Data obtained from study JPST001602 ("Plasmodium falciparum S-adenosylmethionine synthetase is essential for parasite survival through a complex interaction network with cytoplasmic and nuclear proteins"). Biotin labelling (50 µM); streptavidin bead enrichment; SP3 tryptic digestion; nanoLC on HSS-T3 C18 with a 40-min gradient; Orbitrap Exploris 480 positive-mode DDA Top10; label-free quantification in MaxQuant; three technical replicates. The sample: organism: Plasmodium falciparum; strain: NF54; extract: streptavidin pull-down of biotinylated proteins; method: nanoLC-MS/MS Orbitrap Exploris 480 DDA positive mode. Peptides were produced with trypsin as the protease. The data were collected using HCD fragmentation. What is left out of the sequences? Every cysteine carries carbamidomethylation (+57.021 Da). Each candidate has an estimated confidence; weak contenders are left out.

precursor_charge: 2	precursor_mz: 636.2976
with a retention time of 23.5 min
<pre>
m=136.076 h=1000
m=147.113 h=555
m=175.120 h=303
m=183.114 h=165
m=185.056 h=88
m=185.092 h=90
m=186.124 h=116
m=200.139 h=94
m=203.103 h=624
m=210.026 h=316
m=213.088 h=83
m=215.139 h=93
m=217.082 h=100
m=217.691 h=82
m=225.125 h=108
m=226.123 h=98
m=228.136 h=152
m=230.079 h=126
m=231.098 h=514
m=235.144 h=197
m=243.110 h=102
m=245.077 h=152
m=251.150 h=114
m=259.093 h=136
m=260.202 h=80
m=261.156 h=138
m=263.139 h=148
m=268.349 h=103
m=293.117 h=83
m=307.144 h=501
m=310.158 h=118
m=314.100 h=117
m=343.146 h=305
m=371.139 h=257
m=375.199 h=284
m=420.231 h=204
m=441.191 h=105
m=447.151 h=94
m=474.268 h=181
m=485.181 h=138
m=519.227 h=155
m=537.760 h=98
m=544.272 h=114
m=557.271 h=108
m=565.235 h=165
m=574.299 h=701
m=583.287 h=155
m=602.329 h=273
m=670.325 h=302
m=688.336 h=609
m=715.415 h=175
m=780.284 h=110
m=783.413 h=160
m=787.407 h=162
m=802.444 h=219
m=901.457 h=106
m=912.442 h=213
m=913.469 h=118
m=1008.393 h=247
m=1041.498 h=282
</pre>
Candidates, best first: {"TEEELSYICK": "firm"}
Monoisotopic mass: 1270.5751 Da
Matched intensity: 36%
Backbone bonds with an ion: 8 of 9
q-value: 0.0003
Order not shown by the fragments: T1-E2
Annotation: 136.08 is Imm-Y | 147.11 is y1 | 203.10 is a2 | 213.09 is b2-H2O | 231.10 is b2 | 307.14 is y2 | 420.23 is y3 | 583.29 is y4 | 670.33 is y5 | 783.41 is y6 | 912.44 is y7 | 1041.50 is y8